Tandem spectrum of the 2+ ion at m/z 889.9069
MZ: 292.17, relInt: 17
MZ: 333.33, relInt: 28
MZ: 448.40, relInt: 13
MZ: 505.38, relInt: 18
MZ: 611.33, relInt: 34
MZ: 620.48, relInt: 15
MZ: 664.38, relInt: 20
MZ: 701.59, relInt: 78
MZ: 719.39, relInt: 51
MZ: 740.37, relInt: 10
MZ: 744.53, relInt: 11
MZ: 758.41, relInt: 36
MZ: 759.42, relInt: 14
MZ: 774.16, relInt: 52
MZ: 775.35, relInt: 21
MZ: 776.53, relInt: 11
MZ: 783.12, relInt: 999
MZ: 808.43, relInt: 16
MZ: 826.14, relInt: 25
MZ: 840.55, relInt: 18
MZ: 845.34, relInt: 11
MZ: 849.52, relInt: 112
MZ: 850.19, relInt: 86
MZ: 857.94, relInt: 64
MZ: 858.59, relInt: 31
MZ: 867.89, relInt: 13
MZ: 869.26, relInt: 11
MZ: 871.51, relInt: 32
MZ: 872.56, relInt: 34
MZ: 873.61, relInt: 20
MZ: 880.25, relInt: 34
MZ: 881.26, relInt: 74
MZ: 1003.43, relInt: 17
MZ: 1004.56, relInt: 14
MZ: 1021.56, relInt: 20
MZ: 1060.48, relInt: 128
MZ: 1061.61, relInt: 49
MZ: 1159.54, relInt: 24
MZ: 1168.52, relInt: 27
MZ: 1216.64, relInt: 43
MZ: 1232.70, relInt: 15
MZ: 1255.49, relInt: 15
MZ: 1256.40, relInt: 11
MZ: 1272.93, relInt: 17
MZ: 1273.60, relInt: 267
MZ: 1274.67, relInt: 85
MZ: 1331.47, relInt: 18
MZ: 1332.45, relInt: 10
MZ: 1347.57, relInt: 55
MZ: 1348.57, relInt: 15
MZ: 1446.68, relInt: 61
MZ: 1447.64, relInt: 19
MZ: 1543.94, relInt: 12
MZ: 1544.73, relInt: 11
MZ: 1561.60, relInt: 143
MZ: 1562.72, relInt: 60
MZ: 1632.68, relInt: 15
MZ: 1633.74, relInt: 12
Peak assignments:
| m/z | ion |
|---|---|
| 333.33 | y(3) |
| 611.33 | y(5) |
| 719.39 | b(7) |
| 783.12 | y(14)^2 |
| 871.51 | y(7)-H2O |
| 872.56 | b(9)-H2O |
| 873.61 | b(9)-H2O isotope |
| 1021.56 | b(10) |
| 1060.48 | y(9) |
| 1061.61 | y(9) isotope |
| 1159.54 | y(10) |
| 1168.52 | b(11) |
| 1216.64 | y(11) |
| 1273.60 | y(12) |
| 1274.67 | y(12) isotope |
| 1446.68 | b(13) |
| 1447.64 | b(13) isotope |
| 1561.60 | b(14) |
| 1562.72 | b(14) isotope |
Call: VDYKGGVGNMFYDDAK [very strong, 99%]
Mods: none
Calculated mass: 1777.7981 Da
Error: +0.6 ppm
Matched intensity: 67%
Precursor neutral mass: 1777.799 Da
Residues whose order the peaks leave open: V1-D2, Y3-K4, G8-M10, Y12-D13, A15-K16

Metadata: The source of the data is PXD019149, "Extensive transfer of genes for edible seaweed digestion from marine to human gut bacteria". The sample is from Bacteroides thetaiotaomicron. Sample conditions: strain: 3731. Proteolysis was carried out with trypsin. Tandem mass spectra were obtained on LTQ Orbitrap Classic by means of CID fragmentation. Fragment m/z values are accurate only to about 0.5.